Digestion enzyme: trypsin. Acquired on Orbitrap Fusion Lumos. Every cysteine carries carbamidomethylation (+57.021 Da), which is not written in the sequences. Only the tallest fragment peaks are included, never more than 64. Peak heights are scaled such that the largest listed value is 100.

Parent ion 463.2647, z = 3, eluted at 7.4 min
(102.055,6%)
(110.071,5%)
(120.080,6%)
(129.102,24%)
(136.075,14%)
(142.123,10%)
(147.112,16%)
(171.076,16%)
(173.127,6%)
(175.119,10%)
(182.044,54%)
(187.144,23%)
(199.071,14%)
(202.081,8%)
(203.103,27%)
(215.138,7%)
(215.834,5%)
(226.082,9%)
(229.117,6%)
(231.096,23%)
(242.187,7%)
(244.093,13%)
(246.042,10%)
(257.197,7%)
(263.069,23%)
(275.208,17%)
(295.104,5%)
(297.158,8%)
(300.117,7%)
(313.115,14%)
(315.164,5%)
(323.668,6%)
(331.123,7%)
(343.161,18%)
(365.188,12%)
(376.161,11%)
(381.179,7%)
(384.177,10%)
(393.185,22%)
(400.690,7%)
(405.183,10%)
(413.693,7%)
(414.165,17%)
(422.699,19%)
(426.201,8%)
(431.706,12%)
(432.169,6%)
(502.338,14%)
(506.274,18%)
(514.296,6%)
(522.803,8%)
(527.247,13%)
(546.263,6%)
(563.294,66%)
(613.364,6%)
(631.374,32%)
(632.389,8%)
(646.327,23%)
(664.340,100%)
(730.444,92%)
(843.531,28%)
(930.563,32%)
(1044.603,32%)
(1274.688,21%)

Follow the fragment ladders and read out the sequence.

Precursor: m/z 463.2647; charge: 3+; neutral mass: 1386.772 Da.

Take water plus a proton (19.018) as the start and read the y series from the C-terminus:
y1 147.112: +128.094 = K
y2 275.208: +128.096 = K
y4 502.338: +227.130 = a gap, perhaps A + R, or L/I + N, or Q + V
y5 631.374: +129.036 = E
y6 730.444: +99.070 = V
y7 843.531: +113.087 = L/I
y8 930.563: +87.032 = S
y9 1044.603: +114.040 = N
y11 1274.688: +230.085 = a gap, perhaps E + T
Difference between MH+ and the last y ion: 113.09 = L/I

So far the sequence reads L<gap 230.085>NSLVE<gap 227.130>KK, with masses in place of the unread parts. Mass does not tell L from I, so L stands for either.

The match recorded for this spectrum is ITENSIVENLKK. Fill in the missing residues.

TE accounts for the 230.085 gap (calc. 230.090).
NL accounts for the 227.130 gap (calc. 227.127).
Calculated mass 1386.772 Da; observed 1386.772 Da.

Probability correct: 99%
Interpreted peaks:
* 102.06 = imm(E)
* 129.10 = y1-H2O
* 147.11 = y1
* 187.14 = a2
* 215.14 = b2
* 257.20 = y2-H2O
* 275.21 = y2
* 313.12 = internal ENS-H2O
* 315.16 = internal NSI
* 331.12 = internal ENS
* 343.16 = internal VEN
* 432.17 = internal TENS
* 502.34 = y4
* 514.30 = y9-NH3++
* 522.80 = y9++
* 527.25 = b5-H2O
* 613.36 = y5-H2O
* 631.37 = y5
* 730.44 = y6
* 843.53 = y7
* 930.56 = y8
* 1044.60 = y9
* 1274.69 = y11